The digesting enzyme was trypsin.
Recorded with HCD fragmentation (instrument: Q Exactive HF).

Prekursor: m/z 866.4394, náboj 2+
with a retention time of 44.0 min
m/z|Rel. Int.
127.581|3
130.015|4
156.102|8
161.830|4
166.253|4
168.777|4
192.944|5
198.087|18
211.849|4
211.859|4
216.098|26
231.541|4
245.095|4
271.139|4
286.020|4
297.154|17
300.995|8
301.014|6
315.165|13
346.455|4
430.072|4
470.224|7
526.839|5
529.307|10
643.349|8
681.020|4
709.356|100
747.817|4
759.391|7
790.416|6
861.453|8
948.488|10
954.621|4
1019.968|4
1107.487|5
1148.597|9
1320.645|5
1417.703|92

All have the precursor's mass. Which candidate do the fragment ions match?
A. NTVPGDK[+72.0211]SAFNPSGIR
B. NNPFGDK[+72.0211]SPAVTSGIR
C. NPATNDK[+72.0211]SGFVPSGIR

(A)
b and y ion matches: 11 for A, 0 for B and 1 for C.

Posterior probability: 0.90
Marked peaks:
198.087	b2-H2O
216.098	b2
297.154	b3-H2O
315.165	b3
470.224	int. PGDK[+72.0211]
529.307	y5
643.349	y6
709.356	y13²⁺
790.416	y7
861.453	y8
948.488	y9
1148.597	y10
1320.645	y12
1417.703	y13